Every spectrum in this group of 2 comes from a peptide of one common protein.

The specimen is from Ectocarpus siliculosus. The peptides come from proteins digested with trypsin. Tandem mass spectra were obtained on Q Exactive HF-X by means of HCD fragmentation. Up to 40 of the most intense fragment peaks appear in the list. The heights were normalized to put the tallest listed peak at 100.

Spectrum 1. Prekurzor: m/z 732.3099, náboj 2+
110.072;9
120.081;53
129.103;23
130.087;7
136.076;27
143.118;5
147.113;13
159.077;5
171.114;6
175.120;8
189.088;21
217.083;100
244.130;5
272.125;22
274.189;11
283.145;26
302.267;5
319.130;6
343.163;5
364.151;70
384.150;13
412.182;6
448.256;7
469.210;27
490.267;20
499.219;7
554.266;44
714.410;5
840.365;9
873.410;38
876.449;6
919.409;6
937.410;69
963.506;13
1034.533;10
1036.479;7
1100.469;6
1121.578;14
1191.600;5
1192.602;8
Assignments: 147.113 y1 +K, 554.266 y4 +PM(ox)Y, 840.365 y7 +GND, 937.410 y8 +P, 469.210 y8++, 1100.469 y9 +Y, 217.083 b2 +SE, 364.151 b3 +F, 129.103 y1-H2O, 130.087 y1-NH3, 490.267 y4-CH4SO, 873.410 y8-CH4SO, 919.409 y8-H2O, 1036.479 y9-CH4SO, 189.088 a2, 384.150 PGND internal, 120.081 F immonium, 136.076 Y immonium
ID: SEFYPGNDPM(ox)YK
How sure: 0.99
Also possible: none
Probably mixed in: GDVASASTEADLTVK (2+, m/z 732.37): 272.125 b3, 343.163 b4, 963.506 y9, 1034.533 y10, 1121.578 y11, 1192.602 y12

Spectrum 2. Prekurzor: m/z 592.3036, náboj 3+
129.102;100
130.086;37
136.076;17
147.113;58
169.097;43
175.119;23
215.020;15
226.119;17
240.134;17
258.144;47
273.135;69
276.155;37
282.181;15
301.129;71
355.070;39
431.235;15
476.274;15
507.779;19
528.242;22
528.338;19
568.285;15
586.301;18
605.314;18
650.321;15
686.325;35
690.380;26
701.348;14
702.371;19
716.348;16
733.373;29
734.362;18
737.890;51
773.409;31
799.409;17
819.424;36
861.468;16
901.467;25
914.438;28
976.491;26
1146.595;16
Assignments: 147.113 y1 +K, 276.155 y2 +E, 476.274 y4 +TV, 605.314 y5 +E, 733.373 y6 +Q, 861.468 y7 +K, 431.235 y7++, 976.491 y8 +D, 1146.595 y10 +GL, 737.890 y14++, 819.424 y15++ +Y, 301.129 b2 +HY, 686.325 b7, 799.409 b8 +L, 914.438 b9 +D, 650.321 b12++ +KQE, 129.102 y1-H2O, 130.086 y1-NH3, 258.144 y2-H2O, 716.348 y6-NH3, 273.135 a2, 586.301 parent-H2O+++, 136.076 Y immonium
ID: HYGGLTGLDKQETVEK
How sure: 0.99
Also possible: none

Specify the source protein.
Phosphoglycerate mutase (Esi_0254_0031, D8LJG3).

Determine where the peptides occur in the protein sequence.
HYGGLTGLDKQETVEK (120-135), SEFYPGNDPMYK (159-170).

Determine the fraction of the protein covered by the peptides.
Sequence coverage: 28/294 residues, 10%.